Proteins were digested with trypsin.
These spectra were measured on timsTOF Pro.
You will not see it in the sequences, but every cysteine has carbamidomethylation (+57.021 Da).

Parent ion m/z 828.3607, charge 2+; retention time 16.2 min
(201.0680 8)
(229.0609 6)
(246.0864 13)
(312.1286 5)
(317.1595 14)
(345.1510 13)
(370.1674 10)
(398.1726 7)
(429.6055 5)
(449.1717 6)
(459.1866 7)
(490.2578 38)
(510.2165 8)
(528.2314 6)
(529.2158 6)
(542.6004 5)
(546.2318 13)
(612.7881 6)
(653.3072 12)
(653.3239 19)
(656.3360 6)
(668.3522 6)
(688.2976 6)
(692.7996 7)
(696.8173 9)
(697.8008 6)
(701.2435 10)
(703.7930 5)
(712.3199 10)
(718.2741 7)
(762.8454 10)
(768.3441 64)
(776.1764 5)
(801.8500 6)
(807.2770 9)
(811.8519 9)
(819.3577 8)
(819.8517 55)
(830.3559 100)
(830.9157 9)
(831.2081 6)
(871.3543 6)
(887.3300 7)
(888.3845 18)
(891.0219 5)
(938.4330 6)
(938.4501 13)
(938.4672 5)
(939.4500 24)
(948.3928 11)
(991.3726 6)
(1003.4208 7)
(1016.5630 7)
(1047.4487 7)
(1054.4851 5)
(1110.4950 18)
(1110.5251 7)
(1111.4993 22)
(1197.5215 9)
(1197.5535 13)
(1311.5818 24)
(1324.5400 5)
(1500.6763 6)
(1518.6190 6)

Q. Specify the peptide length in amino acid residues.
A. 15 amino acid residues.

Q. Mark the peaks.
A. y6 (768.3441); p-NH3++ (819.8517); y4 (490.2578); y12 (1311.5818); y10 13C (1111.4993); y5 (653.3239); b9 (888.3845); y10 (1110.4950); a3 (317.1595); y8 (938.4501); b5 (546.2318); b2 (246.0864); b3 (345.1510); y11 (1197.5535); y14++ (762.8454); b7-NH3 (701.2435); y13-H2O++ (696.8173); p-H2O++ (819.3577); b7 (718.2741); b10 (1003.4208); b9-NH3 (871.3543); b5-NH3 (529.2158); b2-NH3 (229.0609); b5-H2O (528.2314)

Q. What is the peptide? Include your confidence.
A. MNVNSGDGIDYSQQK
Posterior probability: 99%
Also possible: none